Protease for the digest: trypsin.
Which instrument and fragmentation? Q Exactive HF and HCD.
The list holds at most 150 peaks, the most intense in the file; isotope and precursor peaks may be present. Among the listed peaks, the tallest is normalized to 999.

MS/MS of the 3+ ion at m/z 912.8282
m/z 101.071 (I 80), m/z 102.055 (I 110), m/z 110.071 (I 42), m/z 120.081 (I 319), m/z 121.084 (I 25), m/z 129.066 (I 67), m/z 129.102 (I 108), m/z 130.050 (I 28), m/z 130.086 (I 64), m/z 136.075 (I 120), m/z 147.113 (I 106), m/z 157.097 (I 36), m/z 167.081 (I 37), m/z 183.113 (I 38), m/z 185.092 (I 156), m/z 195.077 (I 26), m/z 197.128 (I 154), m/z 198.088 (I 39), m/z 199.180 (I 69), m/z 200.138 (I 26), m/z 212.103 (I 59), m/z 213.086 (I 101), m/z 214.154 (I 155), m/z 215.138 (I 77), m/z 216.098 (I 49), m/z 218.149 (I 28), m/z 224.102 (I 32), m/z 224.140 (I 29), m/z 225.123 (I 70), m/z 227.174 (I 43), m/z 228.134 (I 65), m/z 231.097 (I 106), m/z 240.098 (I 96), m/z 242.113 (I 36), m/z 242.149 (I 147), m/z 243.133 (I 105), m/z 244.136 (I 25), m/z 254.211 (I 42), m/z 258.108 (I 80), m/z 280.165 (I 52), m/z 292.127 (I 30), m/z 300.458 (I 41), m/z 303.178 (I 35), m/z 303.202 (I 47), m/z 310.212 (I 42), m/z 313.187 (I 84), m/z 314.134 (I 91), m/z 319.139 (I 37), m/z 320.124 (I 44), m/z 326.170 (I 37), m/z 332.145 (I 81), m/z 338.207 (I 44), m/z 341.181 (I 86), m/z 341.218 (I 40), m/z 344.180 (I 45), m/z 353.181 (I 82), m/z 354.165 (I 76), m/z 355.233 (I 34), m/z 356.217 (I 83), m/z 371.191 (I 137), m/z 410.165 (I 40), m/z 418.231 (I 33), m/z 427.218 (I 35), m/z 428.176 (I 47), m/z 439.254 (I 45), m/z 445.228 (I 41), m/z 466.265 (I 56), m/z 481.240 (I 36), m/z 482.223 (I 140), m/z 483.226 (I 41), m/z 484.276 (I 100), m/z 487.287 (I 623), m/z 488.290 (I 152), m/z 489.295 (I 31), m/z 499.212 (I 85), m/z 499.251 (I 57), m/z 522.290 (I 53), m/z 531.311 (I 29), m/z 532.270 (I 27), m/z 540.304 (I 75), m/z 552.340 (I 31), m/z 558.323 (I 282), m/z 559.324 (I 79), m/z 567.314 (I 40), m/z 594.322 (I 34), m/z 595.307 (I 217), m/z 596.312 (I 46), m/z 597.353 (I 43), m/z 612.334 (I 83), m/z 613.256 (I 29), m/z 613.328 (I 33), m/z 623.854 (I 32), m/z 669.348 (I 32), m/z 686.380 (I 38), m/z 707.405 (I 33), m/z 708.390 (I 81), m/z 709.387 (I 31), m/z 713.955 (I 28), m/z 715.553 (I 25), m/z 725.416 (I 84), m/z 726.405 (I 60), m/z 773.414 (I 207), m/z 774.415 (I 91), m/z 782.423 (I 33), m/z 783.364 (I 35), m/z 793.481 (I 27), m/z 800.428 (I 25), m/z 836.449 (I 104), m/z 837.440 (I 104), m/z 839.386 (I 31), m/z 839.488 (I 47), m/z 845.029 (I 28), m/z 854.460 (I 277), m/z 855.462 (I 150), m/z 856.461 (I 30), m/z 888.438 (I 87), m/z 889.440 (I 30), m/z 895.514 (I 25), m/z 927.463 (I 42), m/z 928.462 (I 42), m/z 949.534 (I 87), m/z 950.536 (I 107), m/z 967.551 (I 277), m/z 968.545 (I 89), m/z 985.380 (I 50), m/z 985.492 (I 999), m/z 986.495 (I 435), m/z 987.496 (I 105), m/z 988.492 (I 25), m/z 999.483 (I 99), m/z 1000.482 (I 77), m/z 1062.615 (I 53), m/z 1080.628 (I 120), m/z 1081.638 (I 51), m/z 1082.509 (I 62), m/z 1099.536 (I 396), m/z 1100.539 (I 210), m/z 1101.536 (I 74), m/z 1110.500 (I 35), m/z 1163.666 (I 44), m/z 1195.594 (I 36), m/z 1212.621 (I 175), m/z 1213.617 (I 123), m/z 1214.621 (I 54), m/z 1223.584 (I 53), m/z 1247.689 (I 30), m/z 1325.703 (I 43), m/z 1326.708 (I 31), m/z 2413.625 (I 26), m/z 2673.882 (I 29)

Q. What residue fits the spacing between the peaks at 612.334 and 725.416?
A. Spacing 113.082 -> leucine or isoleucine (L/I), residue mass 113.084.

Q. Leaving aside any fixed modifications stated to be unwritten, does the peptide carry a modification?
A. No modification to report.

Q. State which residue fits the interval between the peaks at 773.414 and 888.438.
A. Gap of 115.024 observed, consistent with residue mass 115.027 for aspartate (D).

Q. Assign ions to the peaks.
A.
147.113,y1
303.202,y3
487.287,y5
558.323,y6
686.380,y7
773.414,y8
888.438,y9
985.492,y10
1099.536,y11
1212.621,y12
1325.703,y13
242.149,b2
371.191,b3
499.251,b4
612.334,b5
725.416,b6
854.460,b7
967.551,b8
1080.628,b9
129.102,y1-18
130.086,y1-17
1082.509,y11-17
1195.594,y12-17
224.140,b2-18
225.123,b2-17
353.181,b3-18
354.165,b3-17
481.240,b4-18
482.223,b4-17
594.322,b5-18
595.307,b5-17
707.405,b6-18
708.390,b6-17
836.449,b7-18
837.440,b7-17
949.534,b8-18
1062.615,b9-18
1163.666,b10-18
101.071,a1
214.154,a2
157.097,internal GV
167.081,internal PS-18
185.092,internal PS
197.128,internal LT-18
198.088,internal SQ-18
199.180,internal LL-28
200.138,internal LN-28
212.103,internal NP
213.086,internal PD
215.138,internal LT
216.098,internal SQ
224.102,internal PSG-18
227.174,internal LL
228.134,internal LN
231.097,internal TE
240.098,internal EQ-18
242.113,internal PSG
243.133,internal IE
258.108,internal EQ
314.134,internal TTE-18
326.170,internal TEI-18
332.145,internal TTE
338.207,internal LLE-18
341.181,internal PSGV
341.218,internal ILN
344.180,internal TEI
355.233,internal QLL
356.217,internal LLE
428.176,internal PDSQ
445.228,internal LTTE
484.276,internal IEQL
499.212,internal PDSQA
102.055,imm(E)
244.136,internal IE isotope
483.226,b4-17 isotope
488.290,y5 isotope
489.295,y5 2nd isotope
559.324,y6 isotope
596.312,b5-17 isotope
709.387,b6-17 isotope
774.415,y8 isotope
855.462,b7 isotope
856.461,b7 2nd isotope
889.440,y9 isotope
986.495,y10 isotope
987.496,y10 2nd isotope
988.492,y10 3rd isotope
1081.638,b9 isotope
1100.539,y11 isotope
1101.536,y11 2nd isotope
1213.617,y12 isotope
1214.621,y12 2nd isotope
1326.708,y13 isotope

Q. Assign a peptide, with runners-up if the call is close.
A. QIEQLLELLTTEILNPDSQAPSGVK
Assignment confidence: near certain

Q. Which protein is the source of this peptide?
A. Ribosomal RNA processing protein 1 homolog A (Rrp1, P56183), residues 142 to 166.